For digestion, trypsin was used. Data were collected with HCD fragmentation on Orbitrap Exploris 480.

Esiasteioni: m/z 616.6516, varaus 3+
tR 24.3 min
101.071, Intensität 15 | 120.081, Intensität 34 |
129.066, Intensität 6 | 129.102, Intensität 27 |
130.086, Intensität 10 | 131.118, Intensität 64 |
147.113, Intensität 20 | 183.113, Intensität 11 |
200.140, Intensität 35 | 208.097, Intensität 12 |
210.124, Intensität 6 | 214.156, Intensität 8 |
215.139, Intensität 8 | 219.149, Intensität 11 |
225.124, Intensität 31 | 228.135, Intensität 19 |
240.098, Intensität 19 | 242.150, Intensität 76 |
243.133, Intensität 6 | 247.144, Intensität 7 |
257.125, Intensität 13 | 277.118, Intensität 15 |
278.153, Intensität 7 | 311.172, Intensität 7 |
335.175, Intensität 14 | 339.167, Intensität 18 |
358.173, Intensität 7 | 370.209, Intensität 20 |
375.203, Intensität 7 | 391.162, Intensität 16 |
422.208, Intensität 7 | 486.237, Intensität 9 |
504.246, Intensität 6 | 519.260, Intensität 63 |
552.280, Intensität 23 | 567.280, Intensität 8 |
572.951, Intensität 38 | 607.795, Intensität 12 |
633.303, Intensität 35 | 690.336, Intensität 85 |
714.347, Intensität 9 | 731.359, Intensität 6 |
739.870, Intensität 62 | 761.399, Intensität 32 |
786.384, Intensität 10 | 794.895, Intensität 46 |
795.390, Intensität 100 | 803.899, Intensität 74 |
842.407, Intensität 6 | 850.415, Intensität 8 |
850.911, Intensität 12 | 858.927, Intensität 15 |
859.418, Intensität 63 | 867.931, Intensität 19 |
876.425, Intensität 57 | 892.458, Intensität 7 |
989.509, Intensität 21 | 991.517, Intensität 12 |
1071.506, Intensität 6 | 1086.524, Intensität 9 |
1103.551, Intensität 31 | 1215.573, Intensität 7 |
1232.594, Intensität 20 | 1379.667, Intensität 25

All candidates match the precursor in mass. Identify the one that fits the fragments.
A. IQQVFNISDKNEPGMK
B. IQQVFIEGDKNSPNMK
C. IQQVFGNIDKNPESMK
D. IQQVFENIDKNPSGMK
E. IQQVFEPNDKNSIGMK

Answer: D

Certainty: secure
Identified fragments:
- imm Q, 101.071
- imm F, 120.081
- y1-H2O, 129.102
- y1-NH3, 130.086
- y1, 147.113
- QV-CO internal, 200.140
- a2, 214.156
- VF-CO internal, 219.149
- b2-NH3, 225.124
- QV internal, 228.135
- b2, 242.150
- VF internal, 247.144
- QQ internal, 257.125
- FE internal, 277.118
- y2, 278.153
- y3, 335.175
- DKN internal, 358.173
- b3, 370.209
- QVF internal, 375.203
- FEN internal, 391.162
- y4, 422.208
- QVFE internal, 504.246
- y5, 519.260
- y10²⁺, 552.280
- y11-H2O²⁺, 607.795
- y6, 633.303
- y12²⁺, 690.336
- y13-NH3²⁺, 731.359
- y13²⁺, 739.870
- y7, 761.399
- y14-H2O²⁺, 794.895
- y14-NH3²⁺, 795.390
- y14²⁺, 803.899
- b7-NH3, 842.407
- y15-H2O²⁺, 858.927
- y15²⁺, 867.931
- y8, 876.425
- y9, 989.509
- y10-NH3, 1086.524
- y10, 1103.551
- y11-NH3, 1215.573
- y11, 1232.594
- y12, 1379.667